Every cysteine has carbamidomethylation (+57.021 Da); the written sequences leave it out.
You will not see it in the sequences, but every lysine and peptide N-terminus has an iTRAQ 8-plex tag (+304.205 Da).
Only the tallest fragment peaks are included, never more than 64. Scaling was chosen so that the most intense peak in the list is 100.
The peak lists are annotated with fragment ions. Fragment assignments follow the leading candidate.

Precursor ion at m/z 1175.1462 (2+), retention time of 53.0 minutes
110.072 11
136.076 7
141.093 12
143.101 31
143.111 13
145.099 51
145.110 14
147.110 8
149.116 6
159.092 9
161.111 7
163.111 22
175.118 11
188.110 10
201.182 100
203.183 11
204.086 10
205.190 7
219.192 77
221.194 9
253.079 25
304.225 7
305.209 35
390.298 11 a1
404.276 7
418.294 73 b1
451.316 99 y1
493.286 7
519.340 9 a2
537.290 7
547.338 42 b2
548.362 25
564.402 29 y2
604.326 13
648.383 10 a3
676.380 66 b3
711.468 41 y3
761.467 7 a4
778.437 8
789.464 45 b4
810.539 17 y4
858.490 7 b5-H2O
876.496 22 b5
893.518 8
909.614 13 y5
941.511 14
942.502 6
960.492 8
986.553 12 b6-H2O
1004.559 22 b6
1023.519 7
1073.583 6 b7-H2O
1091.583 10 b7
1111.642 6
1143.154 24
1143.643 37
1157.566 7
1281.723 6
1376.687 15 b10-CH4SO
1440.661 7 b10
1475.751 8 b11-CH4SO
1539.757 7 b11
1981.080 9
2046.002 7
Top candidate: LEELSQSM[Oxidation]SDVVFLK
Confidence: 99%
Mods: oxidation on M8
Elemental formula: C90[13C]14H173N23[15N]2O33S
Share of listed intensity explained: 45%
Backbone bonds with an ion: 12 of 14
Measured neutral mass: 2348.278 Da
Order taken from the database: M8-D10

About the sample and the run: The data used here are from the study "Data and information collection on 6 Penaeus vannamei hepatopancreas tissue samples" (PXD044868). Material from Penaeus vannamei was analysed. The proteins were cleaved with trypsin. Source instrument: Q Exactive HF.